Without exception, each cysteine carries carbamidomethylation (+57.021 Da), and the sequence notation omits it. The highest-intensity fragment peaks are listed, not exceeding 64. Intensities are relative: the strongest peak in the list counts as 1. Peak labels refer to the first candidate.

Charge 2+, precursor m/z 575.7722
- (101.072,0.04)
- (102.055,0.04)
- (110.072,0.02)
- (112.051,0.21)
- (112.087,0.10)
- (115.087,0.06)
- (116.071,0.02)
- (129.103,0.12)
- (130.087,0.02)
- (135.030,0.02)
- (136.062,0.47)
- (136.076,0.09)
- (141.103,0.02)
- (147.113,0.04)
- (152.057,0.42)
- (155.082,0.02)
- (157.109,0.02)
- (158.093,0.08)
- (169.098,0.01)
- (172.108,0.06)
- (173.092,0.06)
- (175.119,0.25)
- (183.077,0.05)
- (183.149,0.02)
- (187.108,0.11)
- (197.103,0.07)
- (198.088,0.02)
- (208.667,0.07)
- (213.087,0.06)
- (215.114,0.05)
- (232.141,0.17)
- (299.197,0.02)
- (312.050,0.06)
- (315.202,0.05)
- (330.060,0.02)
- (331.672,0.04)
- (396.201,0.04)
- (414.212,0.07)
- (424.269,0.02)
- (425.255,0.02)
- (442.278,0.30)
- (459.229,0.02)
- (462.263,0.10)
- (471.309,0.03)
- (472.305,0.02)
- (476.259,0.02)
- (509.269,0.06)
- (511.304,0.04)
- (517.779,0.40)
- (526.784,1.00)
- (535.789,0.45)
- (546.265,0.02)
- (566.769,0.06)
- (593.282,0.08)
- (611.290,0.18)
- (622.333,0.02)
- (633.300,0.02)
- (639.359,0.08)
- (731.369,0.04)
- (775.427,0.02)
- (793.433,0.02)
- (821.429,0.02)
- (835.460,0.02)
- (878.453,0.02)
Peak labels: {"175.12": "y1", "232.14": "y2", "442.28": "y4", "414.21": "b4", "157.11": "y1-H2O", "158.09": "y1-NH3", "215.11": "y2-NH3", "424.27": "y4-H2O", "425.26": "y4-NH3", "511.30": "y5-H3PO4", "639.36": "y6-H3PO4", "462.26": "y9-H3PO4²⁺", "183.08": "b2-H2O", "396.20": "b4-H2O", "611.29": "b6-H3PO4", "821.43": "b8-H3PO4", "878.45": "b9-H3PO4", "102.06": "a1", "173.09": "a2", "526.78": "prec-H3PO4²⁺", "566.77": "prec-H2O²⁺", "101.07": "immonium Q", "112.09": "immonium R-NH3"}
Peptide candidates:
- EAGRQS(ph)PIGR - very strong
Modifications: phosphorylation on S6; Formula: C43H76N17O18P; Error: +0.6 ppm; Intensity explained: 45%; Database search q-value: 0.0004; Protein match: Acetylserotonin methytransferase-like protein (NCU03132, Q7SDV8); Precursor neutral mass: 1149.530 Da; Residues whose order the peaks leave open: E1-R4, Q5-S6, P7-I8

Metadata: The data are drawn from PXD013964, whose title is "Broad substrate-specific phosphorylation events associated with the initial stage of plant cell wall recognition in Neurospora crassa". The sample is from Neurospora crassa. The sample: strain: FGSC 2489; genotype: wild type; medium: Vogel's salts, pre-grown on 2% sucrose; treatment: D-glucose; dose: 2 mM; time: 2 minute; extract: IMAC phosphopeptide enrichment. Digestion: trypsin. Instrument: Q Exactive.